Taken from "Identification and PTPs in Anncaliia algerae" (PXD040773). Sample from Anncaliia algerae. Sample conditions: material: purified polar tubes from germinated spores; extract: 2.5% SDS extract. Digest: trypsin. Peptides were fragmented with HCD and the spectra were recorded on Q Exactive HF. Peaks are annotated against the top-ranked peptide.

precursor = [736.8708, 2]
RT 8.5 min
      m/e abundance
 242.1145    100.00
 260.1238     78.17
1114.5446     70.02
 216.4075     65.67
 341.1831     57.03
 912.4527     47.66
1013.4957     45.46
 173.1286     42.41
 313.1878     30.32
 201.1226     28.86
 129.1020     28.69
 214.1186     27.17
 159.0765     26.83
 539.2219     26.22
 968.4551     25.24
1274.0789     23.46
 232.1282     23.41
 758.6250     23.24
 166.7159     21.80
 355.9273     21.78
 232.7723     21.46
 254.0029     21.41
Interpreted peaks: 129.1020: y1-H2O, 159.0765: b2, 173.1286: TV-CO internal, 201.1226: TV internal, 232.1282: a3, 242.1145: b3-H2O, 260.1238: b3, 341.1831: b4-H2O, 912.4527: y8, 1013.4957: y9, 1114.5446: y10
Shortlist:
- TGTVTTSENAHNIK (90%)
PTMs: none
Chemical formula: C60H101N19O24
Mass error: +0.2 ppm
Intensity explained: 64%
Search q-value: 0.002
From protein: Elongation factor 2 (H312_02739, A0A059EXU3)
Location: 476-489
Residues the ladder does not order: T1-G2, S7-K14